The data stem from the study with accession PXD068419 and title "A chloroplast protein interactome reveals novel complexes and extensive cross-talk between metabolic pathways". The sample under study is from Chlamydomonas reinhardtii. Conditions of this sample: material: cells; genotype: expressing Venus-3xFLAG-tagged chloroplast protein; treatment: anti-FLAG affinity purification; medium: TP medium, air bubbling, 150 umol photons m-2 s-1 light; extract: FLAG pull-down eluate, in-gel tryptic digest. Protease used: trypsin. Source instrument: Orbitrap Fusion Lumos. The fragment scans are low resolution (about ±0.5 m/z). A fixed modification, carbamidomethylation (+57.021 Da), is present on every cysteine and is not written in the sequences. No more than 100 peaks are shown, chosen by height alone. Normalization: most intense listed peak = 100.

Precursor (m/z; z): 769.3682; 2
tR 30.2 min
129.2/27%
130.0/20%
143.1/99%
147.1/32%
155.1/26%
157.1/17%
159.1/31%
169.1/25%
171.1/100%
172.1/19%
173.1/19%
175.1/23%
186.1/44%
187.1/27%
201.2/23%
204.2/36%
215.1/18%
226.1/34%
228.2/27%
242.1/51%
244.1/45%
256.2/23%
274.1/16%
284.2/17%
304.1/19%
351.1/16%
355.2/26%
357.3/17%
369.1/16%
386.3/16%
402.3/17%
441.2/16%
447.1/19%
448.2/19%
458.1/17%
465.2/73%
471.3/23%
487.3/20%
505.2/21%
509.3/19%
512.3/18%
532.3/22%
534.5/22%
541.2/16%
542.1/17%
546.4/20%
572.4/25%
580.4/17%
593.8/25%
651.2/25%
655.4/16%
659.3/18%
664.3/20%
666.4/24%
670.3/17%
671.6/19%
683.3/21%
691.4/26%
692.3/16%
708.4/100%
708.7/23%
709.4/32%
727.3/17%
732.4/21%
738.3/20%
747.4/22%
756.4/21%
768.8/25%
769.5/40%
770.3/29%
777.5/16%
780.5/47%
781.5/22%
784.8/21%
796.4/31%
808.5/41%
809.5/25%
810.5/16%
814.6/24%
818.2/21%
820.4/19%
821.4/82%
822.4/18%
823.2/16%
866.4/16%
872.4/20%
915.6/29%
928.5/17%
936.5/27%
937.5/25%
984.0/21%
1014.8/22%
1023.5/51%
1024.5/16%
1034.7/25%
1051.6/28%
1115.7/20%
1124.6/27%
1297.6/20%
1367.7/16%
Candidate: VAAGDTSDIGWNFGK
Confidence in the match: very strong
Chemical formula: C68H100N18O23 | Precursor mass error: +0.6 ppm | Bonds covered: 12 of 14 | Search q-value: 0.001 | Residues whose order the peaks leave open: V1-A2, G4-D5
Peaks accounted for: 147.1 y1, 204.2 y2, 351.1 y3, 465.2 y4, 651.2 y5, 708.4 y6, 821.4 y7, 936.5 y8, 1023.5 y9, 512.3 y9(2+), 1124.6 y10, 1367.7 y13, 171.1 b2, 242.1 b3, 186.1 y2-H2O, 143.1 a2, 487.3 a6, 159.1 immonium W, 822.4 y7+i, 1024.5 y9+i